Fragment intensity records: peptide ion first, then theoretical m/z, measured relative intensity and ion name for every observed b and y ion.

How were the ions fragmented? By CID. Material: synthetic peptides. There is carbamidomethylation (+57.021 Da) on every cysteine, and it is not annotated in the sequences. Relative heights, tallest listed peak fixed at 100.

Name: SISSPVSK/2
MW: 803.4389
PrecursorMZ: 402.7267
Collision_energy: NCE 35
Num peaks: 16
147.1128 1 y1
201.1234 31 b2
234.1448 1 y2
259.1526 1 y5(2+)
288.1554 2 b3
302.6687 1 y6(2+)
333.2133 1 y3
359.2107 1 y7(2+)
375.1874 1 b4
430.2660 1 y4
472.2402 1 b5
517.2980 3 y5
571.3086 1 b6
604.3301 100 y6
658.3406 1 b7
717.4141 1 y7

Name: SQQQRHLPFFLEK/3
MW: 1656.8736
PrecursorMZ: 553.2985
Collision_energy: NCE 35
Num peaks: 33
195.1234 1 y3(2+)
216.0979 3 b2
276.1554 2 y2
314.6617 1 b5(2+)
342.1918 1 y5(2+)
344.1565 2 b3
383.1912 36 b6(2+)
389.2395 4 y3
390.7182 24 y6(2+)
439.7332 87 b7(2+)
447.2602 4 y7(2+)
472.2150 3 b4
488.2596 5 b8(2+)
515.7897 8 y8(2+)
536.3079 21 y4
561.7938 3 b9(2+)
593.8402 2 y9(2+)
628.3162 6 b5
635.3280 14 b10(2+)
657.8695 5 y10(2+)
683.3763 6 y5
691.8701 10 b11(2+)
721.8988 21 y11(2+)
756.3913 37 b12(2+)
765.3751 28 b6
780.4291 100 y6
785.9281 1 y12(2+)
878.4591 18 b7
893.5131 5 y7
975.5119 1 b8
1030.5720 1 y8
1122.5803 1 b9
1186.6731 1 y9

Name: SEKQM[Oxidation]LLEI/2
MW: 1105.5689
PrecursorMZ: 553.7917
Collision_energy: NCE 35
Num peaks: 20
217.0819 7 b2
237.1214 1 b4(2+)
261.1445 12 y2
345.1768 3 b3
367.1811 2 b6(2+)
374.2286 8 y3
423.7231 11 b7(2+)
445.7544 1 y7(2+)
473.2354 3 b4
487.3126 10 y4
488.2444 100 b8(2+)
510.2757 2 y8(2+)
620.2708 7 b5
634.3480 2 y5
733.3549 19 b6
762.4066 4 y6
846.4390 67 b7
890.5016 18 y7
975.4816 18 b8
1019.5442 1 y8

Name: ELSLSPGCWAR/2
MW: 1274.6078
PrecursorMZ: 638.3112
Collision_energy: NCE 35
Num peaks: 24
243.1339 3 b2
246.1561 1 y2
325.1474 1 y5(2+)
330.1660 4 b3
373.6738 3 y6(2+)
417.1898 5 y7(2+)
432.2354 4 y3
443.2500 3 b4
473.7318 1 y8(2+)
517.2478 7 y9(2+)
530.2820 14 b5
573.7899 1 y10(2+)
592.2661 2 y4
627.3348 1 b6
649.2875 3 y5
684.3563 1 b7
746.3403 100 y6
833.3723 44 y7
844.3869 1 b8
946.4564 7 y8
1030.4662 1 b9
1033.4884 12 y9
1101.5034 1 b10
1146.5724 1 y10

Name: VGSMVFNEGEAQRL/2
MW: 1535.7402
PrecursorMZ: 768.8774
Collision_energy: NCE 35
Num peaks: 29
244.1292 2 b3
288.2030 15 y2
375.1697 12 b4
416.2616 13 y3
474.2381 16 b5
487.2987 39 y4
532.2620 2 y9(2+)
581.7962 5 y10(2+)
616.3413 12 y5
621.3065 10 b6
647.3165 6 y11(2+)
673.3628 62 y6
690.8325 13 y12(2+)
703.3301 79 b13(2+)
719.3432 10 y13(2+)
735.3494 6 b7
802.4053 25 y7
864.3920 8 b8
916.4483 53 y8
921.4135 2 b9
1050.4561 12 b10
1063.5167 100 y9
1121.4932 6 b11
1162.5851 26 y10
1249.5518 13 b12
1293.6256 2 y11
1380.6576 1 y12
1405.6528 1 b13
1437.6791 1 y13